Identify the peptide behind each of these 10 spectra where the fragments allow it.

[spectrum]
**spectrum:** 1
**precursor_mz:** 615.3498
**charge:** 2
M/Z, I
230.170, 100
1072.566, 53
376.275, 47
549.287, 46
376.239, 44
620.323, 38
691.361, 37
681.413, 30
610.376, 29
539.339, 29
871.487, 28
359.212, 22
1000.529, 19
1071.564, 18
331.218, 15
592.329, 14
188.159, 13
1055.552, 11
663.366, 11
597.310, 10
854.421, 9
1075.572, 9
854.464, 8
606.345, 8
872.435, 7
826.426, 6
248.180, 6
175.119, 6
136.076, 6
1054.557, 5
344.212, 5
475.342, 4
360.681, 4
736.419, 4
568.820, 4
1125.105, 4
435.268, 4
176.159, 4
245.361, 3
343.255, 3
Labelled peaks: no assignments
Proposed peptide: not identified

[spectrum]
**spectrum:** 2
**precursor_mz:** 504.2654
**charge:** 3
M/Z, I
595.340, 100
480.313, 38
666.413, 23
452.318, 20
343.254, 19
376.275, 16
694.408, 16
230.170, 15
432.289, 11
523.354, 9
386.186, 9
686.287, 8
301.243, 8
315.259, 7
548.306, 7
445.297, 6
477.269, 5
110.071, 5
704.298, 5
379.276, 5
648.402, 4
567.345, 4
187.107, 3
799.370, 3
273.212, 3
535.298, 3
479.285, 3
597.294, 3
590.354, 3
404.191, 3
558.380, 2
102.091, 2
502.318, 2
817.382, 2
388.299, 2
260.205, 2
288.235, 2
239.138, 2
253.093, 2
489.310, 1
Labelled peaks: no assignments
Proposed peptide: unidentified

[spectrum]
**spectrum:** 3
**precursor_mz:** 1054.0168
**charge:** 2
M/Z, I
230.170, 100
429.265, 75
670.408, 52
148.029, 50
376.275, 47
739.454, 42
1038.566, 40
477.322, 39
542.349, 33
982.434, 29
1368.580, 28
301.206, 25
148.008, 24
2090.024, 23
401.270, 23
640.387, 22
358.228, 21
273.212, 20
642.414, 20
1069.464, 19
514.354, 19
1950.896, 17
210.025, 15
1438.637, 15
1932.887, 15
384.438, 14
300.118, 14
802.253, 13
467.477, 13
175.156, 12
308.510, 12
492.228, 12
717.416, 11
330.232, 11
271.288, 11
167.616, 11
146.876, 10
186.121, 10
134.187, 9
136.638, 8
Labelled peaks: no assignments
Proposed peptide: unidentified

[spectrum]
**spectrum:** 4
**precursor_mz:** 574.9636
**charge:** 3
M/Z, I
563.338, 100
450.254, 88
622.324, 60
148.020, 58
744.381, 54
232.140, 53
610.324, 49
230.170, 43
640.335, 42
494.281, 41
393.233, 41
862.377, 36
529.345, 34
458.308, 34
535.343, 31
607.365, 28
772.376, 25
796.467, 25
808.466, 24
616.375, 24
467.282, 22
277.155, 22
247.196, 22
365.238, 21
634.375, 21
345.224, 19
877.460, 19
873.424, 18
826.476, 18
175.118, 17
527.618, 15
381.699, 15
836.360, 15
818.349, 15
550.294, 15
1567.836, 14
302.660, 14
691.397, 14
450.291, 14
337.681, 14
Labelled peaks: no assignments
Proposed peptide: no confident match

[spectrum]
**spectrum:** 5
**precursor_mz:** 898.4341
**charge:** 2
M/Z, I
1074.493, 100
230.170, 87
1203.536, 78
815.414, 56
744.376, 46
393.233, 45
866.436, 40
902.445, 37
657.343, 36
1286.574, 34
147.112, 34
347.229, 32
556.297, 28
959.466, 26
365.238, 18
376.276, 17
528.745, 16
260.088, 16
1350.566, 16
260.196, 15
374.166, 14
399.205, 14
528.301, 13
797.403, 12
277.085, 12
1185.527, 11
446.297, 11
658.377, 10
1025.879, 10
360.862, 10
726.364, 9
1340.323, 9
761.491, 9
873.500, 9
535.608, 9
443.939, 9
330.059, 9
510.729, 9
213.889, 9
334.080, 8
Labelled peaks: no assignments
Proposed peptide: no reliable match

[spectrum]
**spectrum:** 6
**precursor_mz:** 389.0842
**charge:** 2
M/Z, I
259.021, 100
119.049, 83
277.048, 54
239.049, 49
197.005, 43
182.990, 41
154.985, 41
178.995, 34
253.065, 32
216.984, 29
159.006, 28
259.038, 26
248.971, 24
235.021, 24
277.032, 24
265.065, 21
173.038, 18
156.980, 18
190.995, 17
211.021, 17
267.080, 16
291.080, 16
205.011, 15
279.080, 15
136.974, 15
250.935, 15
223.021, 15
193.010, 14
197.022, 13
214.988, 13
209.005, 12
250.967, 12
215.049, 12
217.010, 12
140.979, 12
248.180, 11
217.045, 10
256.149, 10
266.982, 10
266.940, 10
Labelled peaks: no assignments
Proposed peptide: no peptide assigned

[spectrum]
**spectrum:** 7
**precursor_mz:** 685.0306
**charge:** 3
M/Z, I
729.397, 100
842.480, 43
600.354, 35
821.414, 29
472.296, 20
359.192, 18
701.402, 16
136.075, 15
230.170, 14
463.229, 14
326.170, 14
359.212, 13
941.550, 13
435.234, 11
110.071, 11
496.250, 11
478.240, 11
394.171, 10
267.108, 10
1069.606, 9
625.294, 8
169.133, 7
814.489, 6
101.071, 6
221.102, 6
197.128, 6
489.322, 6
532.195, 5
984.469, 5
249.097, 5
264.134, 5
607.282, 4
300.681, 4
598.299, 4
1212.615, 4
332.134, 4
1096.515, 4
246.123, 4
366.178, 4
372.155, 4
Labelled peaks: no assignments
Proposed peptide: unidentified

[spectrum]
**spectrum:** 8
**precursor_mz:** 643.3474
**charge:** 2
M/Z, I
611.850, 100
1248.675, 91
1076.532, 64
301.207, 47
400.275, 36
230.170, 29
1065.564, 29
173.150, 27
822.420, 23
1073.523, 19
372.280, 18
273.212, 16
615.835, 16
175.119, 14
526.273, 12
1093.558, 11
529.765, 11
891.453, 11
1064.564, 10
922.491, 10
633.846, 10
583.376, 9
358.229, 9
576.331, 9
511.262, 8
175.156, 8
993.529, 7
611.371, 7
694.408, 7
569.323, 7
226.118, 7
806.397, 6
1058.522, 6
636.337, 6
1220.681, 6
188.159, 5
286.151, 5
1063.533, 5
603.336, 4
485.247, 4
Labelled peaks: 301.207 -> b(1), 400.275 -> b(2), 230.170 -> tag ion, 822.420 -> y(7)-CH4SO, 372.280 -> a(2), 273.212 -> a(1), 175.119 -> y(1), 1093.558 -> b(8)-H2O, 583.376 -> a(4), 511.262 -> y(4)-NH3, 611.371 -> b(4), 694.408 -> b(5)-CH4SO, 286.151 -> y(2)-NH3
Proposed peptide: [TMT6plex]-AVPNM[Oxidation]PQQR (moderate, 70%)

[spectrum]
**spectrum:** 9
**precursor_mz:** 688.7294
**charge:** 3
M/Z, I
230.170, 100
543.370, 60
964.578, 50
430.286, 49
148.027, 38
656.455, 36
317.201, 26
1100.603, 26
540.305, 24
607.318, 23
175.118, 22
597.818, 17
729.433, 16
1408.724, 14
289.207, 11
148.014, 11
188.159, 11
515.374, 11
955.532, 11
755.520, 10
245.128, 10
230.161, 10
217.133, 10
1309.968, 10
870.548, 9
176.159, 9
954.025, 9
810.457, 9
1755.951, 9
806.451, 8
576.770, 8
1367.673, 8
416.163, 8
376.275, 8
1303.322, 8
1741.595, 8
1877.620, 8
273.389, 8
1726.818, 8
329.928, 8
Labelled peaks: no assignments
Proposed peptide: no reliable match

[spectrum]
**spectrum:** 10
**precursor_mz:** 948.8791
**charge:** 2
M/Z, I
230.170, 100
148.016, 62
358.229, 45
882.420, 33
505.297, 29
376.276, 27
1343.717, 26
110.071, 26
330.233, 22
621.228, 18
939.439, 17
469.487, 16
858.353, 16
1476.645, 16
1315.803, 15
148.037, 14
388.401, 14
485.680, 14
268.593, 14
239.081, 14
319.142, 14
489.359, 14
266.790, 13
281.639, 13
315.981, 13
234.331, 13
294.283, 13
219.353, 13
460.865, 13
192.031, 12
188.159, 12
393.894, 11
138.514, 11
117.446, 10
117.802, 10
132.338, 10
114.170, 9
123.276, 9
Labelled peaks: no assignments
Proposed peptide: no reliable match

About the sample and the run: The sample is from Mus musculus. The enzyme used for digestion was trypsin. The measurements were made on Orbitrap Fusion Lumos.